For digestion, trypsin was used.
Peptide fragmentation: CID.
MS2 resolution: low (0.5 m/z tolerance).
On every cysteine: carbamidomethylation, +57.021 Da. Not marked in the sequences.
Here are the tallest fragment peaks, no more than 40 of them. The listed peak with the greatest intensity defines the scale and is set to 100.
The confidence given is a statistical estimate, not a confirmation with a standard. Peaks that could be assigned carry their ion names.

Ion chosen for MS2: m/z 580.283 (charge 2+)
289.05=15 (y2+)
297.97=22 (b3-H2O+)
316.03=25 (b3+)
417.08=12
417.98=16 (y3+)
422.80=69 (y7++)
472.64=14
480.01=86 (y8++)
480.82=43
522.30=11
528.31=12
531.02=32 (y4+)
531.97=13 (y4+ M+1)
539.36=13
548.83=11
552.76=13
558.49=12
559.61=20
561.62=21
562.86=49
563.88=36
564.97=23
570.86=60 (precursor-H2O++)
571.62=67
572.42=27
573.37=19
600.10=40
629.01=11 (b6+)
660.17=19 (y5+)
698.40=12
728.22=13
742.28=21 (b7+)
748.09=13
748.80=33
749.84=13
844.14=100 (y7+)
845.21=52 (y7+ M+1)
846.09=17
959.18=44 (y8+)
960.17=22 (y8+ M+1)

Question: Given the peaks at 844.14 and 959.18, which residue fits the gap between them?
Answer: A difference of 115.04 is observed; it matches aspartate (D), residue mass 115.03.

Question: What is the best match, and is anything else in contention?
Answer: LSDPSEIENR (confident)

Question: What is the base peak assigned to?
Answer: That peak, m/z 844.14, is y7+: the last 7 residues (PSEIENR), charge 1+.

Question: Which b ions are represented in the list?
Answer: b3, b6 and b7.

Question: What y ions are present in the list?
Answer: y2, y3, y4, y5, y7 and y8.

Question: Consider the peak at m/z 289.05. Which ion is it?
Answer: The signal at m/z 289.05 corresponds to y2+, namely the last 2 residues (NR), charge 1+.